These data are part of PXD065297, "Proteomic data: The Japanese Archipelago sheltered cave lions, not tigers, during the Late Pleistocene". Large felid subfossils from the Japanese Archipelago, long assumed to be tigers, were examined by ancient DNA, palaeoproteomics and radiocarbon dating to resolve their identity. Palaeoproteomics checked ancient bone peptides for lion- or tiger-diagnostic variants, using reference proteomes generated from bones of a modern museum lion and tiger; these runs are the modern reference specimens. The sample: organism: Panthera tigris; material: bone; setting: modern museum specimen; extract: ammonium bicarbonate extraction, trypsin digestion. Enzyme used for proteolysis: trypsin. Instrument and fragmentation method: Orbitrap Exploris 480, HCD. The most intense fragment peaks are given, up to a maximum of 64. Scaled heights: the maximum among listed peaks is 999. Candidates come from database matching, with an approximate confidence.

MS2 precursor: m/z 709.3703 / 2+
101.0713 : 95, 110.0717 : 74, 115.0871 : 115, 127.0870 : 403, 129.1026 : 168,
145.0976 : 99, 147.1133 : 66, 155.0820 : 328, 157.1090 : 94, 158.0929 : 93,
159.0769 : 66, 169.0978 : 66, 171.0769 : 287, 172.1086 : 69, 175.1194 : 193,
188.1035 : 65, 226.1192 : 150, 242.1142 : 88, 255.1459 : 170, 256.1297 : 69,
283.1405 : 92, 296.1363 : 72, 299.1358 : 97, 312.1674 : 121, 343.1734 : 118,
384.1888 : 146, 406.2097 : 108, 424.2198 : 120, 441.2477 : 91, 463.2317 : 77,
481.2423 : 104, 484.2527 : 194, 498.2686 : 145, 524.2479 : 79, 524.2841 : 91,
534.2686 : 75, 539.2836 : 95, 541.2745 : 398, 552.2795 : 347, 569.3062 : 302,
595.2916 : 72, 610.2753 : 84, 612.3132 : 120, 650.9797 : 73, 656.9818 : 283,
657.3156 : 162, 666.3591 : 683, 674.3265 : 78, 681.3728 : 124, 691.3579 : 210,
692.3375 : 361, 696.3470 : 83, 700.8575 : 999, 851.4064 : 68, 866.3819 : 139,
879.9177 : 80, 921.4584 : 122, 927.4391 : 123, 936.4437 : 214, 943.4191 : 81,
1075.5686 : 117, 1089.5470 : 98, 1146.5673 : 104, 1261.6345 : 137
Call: RGEAGPAGPAGPAGPR (fairly confident)
Molecular formula: C59H96N22O19
Intensity explained: 26%
Cleavages seen: 7 of 15
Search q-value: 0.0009
Neutral mass: 1416.726 Da
Specificity: one end was not made by the enzyme
Residues the ladder does not order: G2-E3, A4-G8, P9-G11, P12-A13
Identified fragments:
  175.1194 y1 +R
  1075.5686 y13
  1261.6345 y15 +GE
  343.1734 b3 +RGE
  696.3470 b8
  921.4584 b11 +PAG
  1089.5470 b13 +PA
  1146.5673 b14 +G
  157.1090 y1-H2O
  158.0929 y1-NH3
  255.1459 y2-NH3
  312.1674 y3-NH3
  700.8575 prec-NH3++
  226.1192 AGP internal
  283.1405 GPAG internal